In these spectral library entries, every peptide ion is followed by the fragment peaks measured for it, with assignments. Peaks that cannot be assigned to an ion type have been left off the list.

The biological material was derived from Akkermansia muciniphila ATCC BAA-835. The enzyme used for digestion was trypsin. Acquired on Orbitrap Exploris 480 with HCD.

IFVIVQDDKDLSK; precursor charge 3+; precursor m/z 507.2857
120.081 / 100 "immonium F", 129.102 / 32 "y1-H2O", 130.086 / 11 "y1-NH3", 147.113 / 25 "y1", 233.165 / 76 "a2",
234.144 / 6 "y2", 261.157 / 72 "b2", 347.226 / 5 "y3", 360.231 / 10 "b3", 465.730 / 8 "y8-H2O++",
466.227 / 9 "y8-NH3++", 474.735 / 14 "y8++", 524.269 / 44 "y9++", 573.314 / 10 "y5-NH3", 580.814 / 34 "y10++",
590.347 / 7 "y5", 630.348 / 31 "y11++", 703.881 / 17 "y12++", 705.377 / 9 "y6", 820.401 / 29 "y7",
931.434 / 19 "y8-NH3", 948.465 / 32 "y8", 1047.529 / 47 "y9", 1160.615 / 13 "y10"
Confidence: 0.99

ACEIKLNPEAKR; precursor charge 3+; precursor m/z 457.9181
102.055 / 19 "immonium E", 112.087 / 15 "immonium R-NH3", 147.059 / 82 "a2", 158.093 / 9 "y1-NH3", 175.053 / 46 "b2",
175.119 / 74 "y1", 233.060 / 14 "CE internal", 242.188 / 14 "IK internal", 300.676 / 49 "y5++", 303.216 / 10 "y2",
304.098 / 19 "b3", 356.231 / 11 "KLN internal", 357.702 / 11 "y6++", 374.251 / 58 "y3", 434.241 / 19 "y11+++",
451.920 / 11 "precursor-H2O+++", 469.778 / 15 "y8-NH3++", 478.289 / 86 "y8++", 503.295 / 25 "y4", 534.828 / 50 "y9++",
582.332 / 13 "y5-H2O", 590.348 / 40 "y10-H2O++", 599.358 / 37 "y10++", 600.347 / 100 "y5", 642.350 / 20 "y11-NH3++",
650.855 / 98 "y11++", 697.360 / 12 "y6-NH3", 714.388 / 72 "y6", 772.405 / 18 "b7", 810.457 / 12 "y7-NH3",
827.472 / 85 "y7", 955.566 / 24 "y8"
Confidence: 0.99

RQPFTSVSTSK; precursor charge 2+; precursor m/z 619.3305
129.102 / 60 "y1-H2O", 130.086 / 23 "y1-NH3", 147.113 / 100 "y1", 216.134 / 14 "y2-H2O", 234.145 / 48 "y2",
285.168 / 10 "b2", 335.192 / 17 "y3", 399.717 / 10 "b7-H2O++", 422.225 / 25 "y4", 610.327 / 37 "precursor-H2O++",
610.822 / 43 "precursor-NH3++", 630.340 / 10 "b5", 699.358 / 9 "b6-H2O", 717.366 / 25 "b6", 788.437 / 21 "a7",
816.435 / 35 "b7", 885.461 / 12 "b8-H2O", 903.471 / 30 "b8", 953.500 / 15 "y9", 976.522 / 13 "a9",
1004.515 / 33 "b9", 1063.543 / 14 "y10-H2O", 1091.548 / 20 "b10"
Confidence: 0.99

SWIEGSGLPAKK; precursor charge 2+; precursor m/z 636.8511
129.102 / 28 "y1-H2O", 147.113 / 11 "y1", 246.123 / 48 "a2", 274.118 / 100 "b2", 282.181 / 12 "LPA internal",
297.192 / 11 "PAK internal", 387.201 / 11 "b3", 443.298 / 40 "y4", 500.297 / 11 "y10++", 613.404 / 6 "y6",
757.459 / 50 "y8", 868.488 / 9 "y9-H2O", 886.499 / 75 "y9", 999.584 / 58 "y10"
Confidence: 0.99